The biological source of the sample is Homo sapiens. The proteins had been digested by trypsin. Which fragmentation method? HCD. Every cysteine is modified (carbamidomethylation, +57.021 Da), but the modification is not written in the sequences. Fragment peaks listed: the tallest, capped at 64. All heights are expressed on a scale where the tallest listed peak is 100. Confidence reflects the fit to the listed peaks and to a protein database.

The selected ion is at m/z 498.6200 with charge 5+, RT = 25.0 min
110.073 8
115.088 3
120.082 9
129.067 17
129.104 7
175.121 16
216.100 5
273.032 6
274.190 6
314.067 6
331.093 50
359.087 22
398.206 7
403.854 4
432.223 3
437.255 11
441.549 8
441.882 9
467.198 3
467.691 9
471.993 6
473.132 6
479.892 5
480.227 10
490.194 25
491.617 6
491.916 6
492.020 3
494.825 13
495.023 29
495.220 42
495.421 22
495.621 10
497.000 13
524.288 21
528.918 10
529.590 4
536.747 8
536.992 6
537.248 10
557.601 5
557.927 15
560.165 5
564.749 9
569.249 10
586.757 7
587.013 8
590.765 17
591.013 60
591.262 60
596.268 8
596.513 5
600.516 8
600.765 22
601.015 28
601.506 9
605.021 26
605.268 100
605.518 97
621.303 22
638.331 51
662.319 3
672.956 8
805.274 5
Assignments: 110.073: immonium H, 120.082: immonium F, 129.067: b2, 175.121: y1, 216.100: b3, 403.854: y10^3, 432.223: y3, 441.549: y11^3, 441.882: y11^3 M+1, 479.892: y12^3, 480.227: internal-N[+0.9840]LHN, 495.023: precursor-18^5, 495.220: precursor-17^5, 495.421: precursor-17^5 M+1, 495.621: precursor-17^5 M+2, 528.918: y13^3, 536.747: y9^2, 537.248: y9^2 M+1, 557.927: y14^3, 596.268: y15^3, 672.956: y17^3
Matches:
  AGSEKDDDSFN[+0.9840]LHNSNSTHQER, probability 65%
  AGSEKDDDSFNLHNSNSTHQER isolated at M+1, probability 20%
  AGSEKDDDSFNLHN[+0.9840]SNSTHQER, probability 5%
  AGSEKDDDSFNLHNSN[+0.9840]STHQER, probability 5%
Protein match: Vasculin (GPBP1, Q86WP2)
Taxon: Homo sapiens
Observed mass: 2488.064 Da